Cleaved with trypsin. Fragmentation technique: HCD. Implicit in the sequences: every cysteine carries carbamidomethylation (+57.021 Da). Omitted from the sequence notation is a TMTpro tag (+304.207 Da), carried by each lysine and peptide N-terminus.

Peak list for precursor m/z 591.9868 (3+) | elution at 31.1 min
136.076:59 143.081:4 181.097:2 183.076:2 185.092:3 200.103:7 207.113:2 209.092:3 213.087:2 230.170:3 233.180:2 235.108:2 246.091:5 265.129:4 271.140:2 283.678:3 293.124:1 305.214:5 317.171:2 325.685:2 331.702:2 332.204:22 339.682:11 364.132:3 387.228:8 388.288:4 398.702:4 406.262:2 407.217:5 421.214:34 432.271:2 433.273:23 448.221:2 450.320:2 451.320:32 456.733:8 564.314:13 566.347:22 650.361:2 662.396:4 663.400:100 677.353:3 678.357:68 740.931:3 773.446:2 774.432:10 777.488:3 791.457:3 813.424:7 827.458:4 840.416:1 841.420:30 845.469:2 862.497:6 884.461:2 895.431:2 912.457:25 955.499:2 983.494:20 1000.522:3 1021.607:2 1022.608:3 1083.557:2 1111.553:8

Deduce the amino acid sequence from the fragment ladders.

With m/z 591.9868 and charge 3+, the precursor has a neutral mass of 1772.939 Da.

y-ion ladder, read starting at the C-terminus, from H2O plus a proton (19.018):
y1 451.320: +432.302 = K(+304.21)
y2 566.347: +115.027 = D
y3 663.400: +97.053 = P
y4 791.457: +128.057 = Q
y5 862.497: +71.040 = A
From: last y ion; to: whole peptide (MH+); difference: 911.45 = a stretch of undetermined residues

b-ion series, N-terminus onward, starting at 1.007 (a proton):
b1 433.273: +432.266 = Q with the terminal +304.21
b2 564.314: +131.041 = M
b3 678.357: +114.043 = N
b4 841.420: +163.063 = Y
b5 912.457: +71.037 = A
b6 983.494: +71.037 = A
b7 1111.553: +128.059 = Q
The last b ion falls 644.38 short of MH+ minus water, which corresponds to a stretch of undetermined residues

Sequence matched: QMNYAAQPDK (theoretical mass 1772.938 Da).

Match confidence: 0.99
Fragment matches: imm. Y at 136.08 | internal AA at 143.08 | internal PD-CO at 185.09 | internal AQ at 200.10 | internal YA-CO at 207.11 | internal PD at 213.09 | internal YA at 235.11 | internal MN at 246.09 | internal AAQ at 271.14 | y2++ at 283.68 | tag ion at 305.21 | y3++ at 332.20 | y4-H2O++ at 387.23 | b1 at 433.27 | y1 at 451.32 | b2 at 564.31 | y2 at 566.35 | a3 at 650.36 | y3 at 663.40 | b3 at 678.36 | y4-H2O at 773.45 | y4-NH3 at 774.43 | y4 at 791.46 | a4 at 813.42 | b4 at 841.42 | y5-NH3 at 845.47 | y5 at 862.50 | a5 at 884.46 | b5-NH3 at 895.43 | b5 at 912.46 | a6 at 955.50 | b6 at 983.49 | a7 at 1083.56 | b7 at 1111.55